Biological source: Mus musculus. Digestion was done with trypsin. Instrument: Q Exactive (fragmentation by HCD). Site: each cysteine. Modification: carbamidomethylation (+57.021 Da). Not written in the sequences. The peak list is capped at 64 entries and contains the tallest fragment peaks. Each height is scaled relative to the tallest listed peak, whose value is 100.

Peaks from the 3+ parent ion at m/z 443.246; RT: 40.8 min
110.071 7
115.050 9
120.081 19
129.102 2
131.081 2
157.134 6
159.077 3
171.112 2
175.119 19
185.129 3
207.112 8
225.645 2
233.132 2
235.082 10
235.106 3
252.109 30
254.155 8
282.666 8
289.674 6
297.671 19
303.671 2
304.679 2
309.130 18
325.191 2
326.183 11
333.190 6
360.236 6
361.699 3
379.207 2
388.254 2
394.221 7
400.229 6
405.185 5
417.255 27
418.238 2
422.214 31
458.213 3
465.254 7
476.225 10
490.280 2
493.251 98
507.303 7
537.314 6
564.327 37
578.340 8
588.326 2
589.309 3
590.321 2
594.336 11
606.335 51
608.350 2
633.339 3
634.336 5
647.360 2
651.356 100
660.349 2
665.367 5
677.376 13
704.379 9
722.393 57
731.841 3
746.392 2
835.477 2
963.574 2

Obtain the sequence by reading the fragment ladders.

The neutral mass of the precursor (m/z 443.246, 3+) is 1326.716 Da.

y ladder, read from the C-terminal end, beginning with water plus a proton (19.018):
y1 175.119: +156.101 = R
y(n) 417.255: +242.136 = tentatively E + L/I, or K + N, order unknown
y(n) 564.327: +147.072 = F
y(n) 651.356: +87.029 = S
y(n) 722.393: +71.037 = A
y(n) 835.477: +113.084 = L/I
Beyond the last y ion, up to the whole peptide (MH+): 492.25 = a gap that this step does not resolve

b series, N-terminal residue first, counted from a proton (1.007):
b2 252.109: +251.102 = tentatively H + N, order unknown
b3 309.130: +57.021 = G
b4 422.214: +113.084 = L/I
b5 493.251: +71.037 = A
b6 606.335: +113.084 = L/I
b7 677.376: +71.041 = A

Reading, N- to C-terminus: [251.102 Da]GLALASF[242.136 Da]R (unresolved stretches are given as masses). L = Leu or Ile.

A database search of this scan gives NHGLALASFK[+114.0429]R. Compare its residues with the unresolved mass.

Gap 251.102 -> NH (251.102)
Gap 242.136 -> K[+114.0429] (242.138)
Whole peptide: calculated 1326.716 Da, measured 1326.716.

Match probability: 99%
Peak annotations:
imm. H	110.071
imm. F	120.081
int(AS-CO)	131.081
int(LA-CO)	157.134
int(AS)	159.077
int(GL)	171.112
y1	175.119
int(LA)	185.129
int(SF-CO)	207.112
b2-NH3	235.082
int(SF)	235.106
b2	252.109
y3(2+)	282.666
b6(2+)	303.671
b3	309.130
y4(2+)	326.183
y5(2+)	361.699
int(HGLA)	379.207
a4	394.221
y2-NH3	400.229
b4-NH3	405.185
y2	417.255
y6(2+)	418.238
b4	422.214
a5	465.254
b5-NH3	476.225
b5	493.251
y3	564.327
a6	578.340
b6-H2O	588.326
b6-NH3	589.309
b6	606.335
y4-NH3	634.336
y4	651.356
b7-NH3	660.349
b7	677.376
y5-H2O	704.379
y5	722.393
b8-H2O	746.392
y6	835.477